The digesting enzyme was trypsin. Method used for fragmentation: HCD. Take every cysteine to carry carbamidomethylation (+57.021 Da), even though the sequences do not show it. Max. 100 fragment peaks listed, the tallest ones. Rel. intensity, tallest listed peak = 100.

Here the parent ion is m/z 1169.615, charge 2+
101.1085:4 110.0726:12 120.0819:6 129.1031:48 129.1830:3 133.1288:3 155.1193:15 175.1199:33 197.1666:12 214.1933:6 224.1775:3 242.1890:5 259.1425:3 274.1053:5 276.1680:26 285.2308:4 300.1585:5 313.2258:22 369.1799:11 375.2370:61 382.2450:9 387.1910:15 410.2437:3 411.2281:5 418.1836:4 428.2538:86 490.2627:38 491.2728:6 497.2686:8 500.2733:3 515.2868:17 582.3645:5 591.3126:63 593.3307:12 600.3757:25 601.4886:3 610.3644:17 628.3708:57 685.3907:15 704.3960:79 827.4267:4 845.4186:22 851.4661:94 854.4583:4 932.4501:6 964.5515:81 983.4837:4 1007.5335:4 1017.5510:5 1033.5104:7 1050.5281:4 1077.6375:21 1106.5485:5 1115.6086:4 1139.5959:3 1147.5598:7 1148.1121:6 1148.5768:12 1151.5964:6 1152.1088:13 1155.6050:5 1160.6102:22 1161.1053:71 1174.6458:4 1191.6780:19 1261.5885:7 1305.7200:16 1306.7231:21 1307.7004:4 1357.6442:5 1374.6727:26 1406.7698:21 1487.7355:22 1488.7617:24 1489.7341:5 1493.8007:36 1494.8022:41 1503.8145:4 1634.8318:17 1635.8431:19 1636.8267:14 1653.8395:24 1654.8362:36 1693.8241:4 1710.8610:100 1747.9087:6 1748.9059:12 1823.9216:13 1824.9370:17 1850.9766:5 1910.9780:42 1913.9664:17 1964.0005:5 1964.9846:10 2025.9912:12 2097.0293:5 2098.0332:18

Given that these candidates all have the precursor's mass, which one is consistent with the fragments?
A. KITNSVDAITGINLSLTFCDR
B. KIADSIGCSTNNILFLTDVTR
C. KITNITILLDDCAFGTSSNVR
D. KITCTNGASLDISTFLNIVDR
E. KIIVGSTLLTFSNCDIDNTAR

Select B (KIADSIGCSTNNILFLTDVTR). Series b and y, matched ions: 3 for A, 35 for B, 3 for C, 3 for D and 3 for E.

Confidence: almost certain
Annotated peaks: 101.11 a_1, 120.08 imm F, 175.12 y_1, 214.19 a_2, 224.18 b_2-H2O, 242.19 b_2, 259.14 y_2-NH3, 274.11 int. ADS, 276.17 y_2, 285.23 a_3, 300.16 int. IAD, 313.23 b_3, 375.24 y_3, 387.19 int. IADS, 410.24 b_4-H2O, 411.23 b_4-NH3, 428.25 b_4, 490.26 y_4, 497.27 b_5-H2O, 515.29 b_5, 591.31 y_5, 600.38 a_6, 610.36 b_6-H2O, 628.37 b_6, 685.39 b_7, 704.40 y_6, 827.43 y_14^2, 845.42 b_8, 851.47 y_7, 932.45 b_9, 964.55 y_8, 1033.51 b_10, 1077.64 y_9, 1147.56 b_11, 1160.61 prec-H2O^2, 1161.11 prec-NH3^2, 1174.65 y_10-NH3, 1191.68 y_10, 1261.59 b_12, 1305.72 y_11, 1306.72 y_11 13C, 1357.64 b_13-NH3, 1374.67 b_13, 1406.77 y_12, 1493.80 y_13, 1494.80 y_13 13C, 1634.83 b_15, 1635.84 y_14-H2O, 1636.83 y_14-NH3, 1653.84 y_14, 1654.84 y_14 13C, 1693.82 y_15-NH3, 1710.86 y_15, 1747.91 b_16, 1823.92 y_16, 1824.94 y_16 13C, 1910.98 y_17, 1964.00 b_18, 2025.99 y_18, 2097.03 y_19